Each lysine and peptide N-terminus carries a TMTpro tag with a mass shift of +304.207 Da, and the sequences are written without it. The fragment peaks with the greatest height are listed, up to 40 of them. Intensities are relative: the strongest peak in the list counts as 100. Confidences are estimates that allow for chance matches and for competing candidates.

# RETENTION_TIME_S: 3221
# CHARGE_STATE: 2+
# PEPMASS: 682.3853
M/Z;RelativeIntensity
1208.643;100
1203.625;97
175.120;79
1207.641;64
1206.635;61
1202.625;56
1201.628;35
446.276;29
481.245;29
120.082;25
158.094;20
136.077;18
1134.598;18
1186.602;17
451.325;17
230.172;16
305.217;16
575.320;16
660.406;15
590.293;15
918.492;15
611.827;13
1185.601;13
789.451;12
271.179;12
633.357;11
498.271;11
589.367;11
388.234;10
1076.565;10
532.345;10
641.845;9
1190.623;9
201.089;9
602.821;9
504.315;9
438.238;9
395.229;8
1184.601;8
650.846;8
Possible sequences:
  GGLGAEEASLR | 99%
PTMs: only the fixed ones
Precursor mass error: +9.7 ppm
Matched intensity: 26%
Backbone bonds with an ion: 7 of 10
Precursor neutral mass: 1362.756 Da
Ions assigned:
- 175.120: y1
- 446.276: y4
- 575.320: y5
- 532.345: b3
- 589.367: b4
- 660.406: b5
- 789.451: b6
- 918.492: b7
- 1076.565: b9
- 158.094: y1-NH3
- 271.179: y2-NH3
- 305.217: cleaved tag

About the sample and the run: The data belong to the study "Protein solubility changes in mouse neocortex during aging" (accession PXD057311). The analysed material came from Mus musculus. Conditions of this sample: run type: fraction series; material: neocortex; fraction: basic pH fraction 42. Cleaved with trypsin. Spectra from Orbitrap Exploris 480, fragmentation method HCD.